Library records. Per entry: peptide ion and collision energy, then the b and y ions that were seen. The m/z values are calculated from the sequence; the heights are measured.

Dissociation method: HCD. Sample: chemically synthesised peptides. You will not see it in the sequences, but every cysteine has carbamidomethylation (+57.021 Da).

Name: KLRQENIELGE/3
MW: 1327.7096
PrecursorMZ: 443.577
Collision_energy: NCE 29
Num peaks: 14
148.060 66 y(1)
205.082 55 y(2)
318.166 3 y(3)
328.198 1 b(5) 2+
385.219 16 b(6) 2+
398.287 1 b(3)
441.761 42 b(7) 2+
506.283 100 b(8) 2+
562.825 25 b(9) 2+
591.336 15 b(10) 2+
655.389 3 b(5)
769.432 9 b(6)
882.516 6 b(7)
1011.558 12 b(8)

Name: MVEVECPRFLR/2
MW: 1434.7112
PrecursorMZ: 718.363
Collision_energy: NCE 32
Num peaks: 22
175.119 100 y(1)
231.116 77 b(2)
288.203 7 y(2)
344.716 6 y(5) 2+
360.159 71 b(3)
424.732 76 y(6) 2+
435.271 16 y(3)
459.227 19 b(4)
489.253 9 y(7) 2+
538.787 94 y(8) 2+
574.765 22 b(9) 2+
588.270 9 b(5)
603.308 29 y(9) 2+
631.307 5 b(10) 2+
652.843 17 y(10) 2+
688.425 15 y(5)
848.456 12 y(6)
977.499 8 y(7)
1001.454 8 b(8)
1076.567 8 y(8)
1148.523 12 b(9)
1261.607 32 b(10)

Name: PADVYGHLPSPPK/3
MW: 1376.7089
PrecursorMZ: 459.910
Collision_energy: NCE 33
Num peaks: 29
147.113 19 y(1)
169.097 16 b(2)
171.113 5 y(3) 2+
244.166 28 y(2)
263.155 5 y(5) 2+
284.124 17 b(3)
341.218 100 y(3)
370.672 53 b(7) 2+
383.193 7 b(4)
388.227 4 y(7) 2+
416.737 4 y(8) 2+
427.214 13 b(8) 2+
428.250 11 y(4)
475.740 3 b(9) 2+
498.269 10 y(9) 2+
519.256 16 b(10) 2+
525.303 44 y(5)
546.256 2 b(5)
547.803 6 y(10) 2+
567.783 2 b(11) 2+
603.277 10 b(6)
605.317 8 y(11) 2+
638.387 11 y(6)
640.835 7 y(12) 2+
740.336 17 b(7)
775.446 3 y(7)
832.468 6 y(8)
853.420 8 b(8)
995.531 5 y(9)

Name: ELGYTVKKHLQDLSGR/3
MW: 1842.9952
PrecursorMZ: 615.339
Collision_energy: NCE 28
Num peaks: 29
175.119 10 y(1)
232.140 2 y(2)
243.134 25 b(2)
300.155 16 b(3)
319.172 8 y(3)
338.175 1 y(6) 2+
394.717 6 y(7) 2+
432.257 26 y(4)
463.246 28 y(8) 2+
527.294 17 y(9) 2+
528.795 4 b(9) 2+
547.283 26 y(5)
564.266 1 b(5)
585.338 8 b(10) 2+
591.341 42 y(10) 2+
640.875 34 y(11) 2+
649.367 2 b(11) 2+
675.342 32 y(6)
691.399 67 y(12) 2+
706.880 3 b(12) 2+
772.931 15 y(13) 2+
788.426 19 y(7)
801.442 100 y(14) 2+
857.984 4 y(15) 2+
919.525 2 b(8)
925.485 18 y(8)
1053.580 8 y(9)
1056.584 1 b(9)
1181.675 2 y(10)

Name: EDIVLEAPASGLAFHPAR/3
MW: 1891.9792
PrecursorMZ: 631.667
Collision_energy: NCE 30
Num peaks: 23
175.119 11 y(1)
245.077 39 b(2)
314.172 5 y(5) 2+
343.209 21 y(3)
358.161 38 b(3)
457.229 15 b(4)
478.259 5 y(9) 2+
480.268 14 y(4)
562.304 100 y(11) 2+
570.313 3 b(5)
597.823 39 y(12) 2+
627.336 16 y(5)
662.344 23 y(13) 2+
698.373 18 y(6)
718.886 27 y(14) 2+
768.420 10 y(15) 2+
770.393 8 b(7)
811.457 4 y(7)
868.479 13 y(8)
955.511 16 y(9)
1026.548 9 y(10)
1123.601 21 y(11)
1194.638 5 y(12)

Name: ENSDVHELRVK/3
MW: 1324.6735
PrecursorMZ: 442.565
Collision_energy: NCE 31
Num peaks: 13
147.113 22 y(1)
244.093 5 b(2)
258.187 13 y(4) 2+
322.708 6 y(5) 2+
391.238 95 y(6) 2+
402.282 6 y(3)
440.772 85 y(7) 2+
498.285 32 y(8) 2+
515.366 21 y(4)
541.801 100 y(9) 2+
598.823 25 y(10) 2+
644.409 38 y(5)
781.468 21 y(6)

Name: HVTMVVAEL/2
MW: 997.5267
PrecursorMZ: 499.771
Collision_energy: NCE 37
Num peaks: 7
132.102 81 y(1)
237.135 78 b(2)
338.182 21 b(3)
469.223 41 b(4)
568.291 100 b(5)
667.360 43 b(6)
738.397 12 b(7)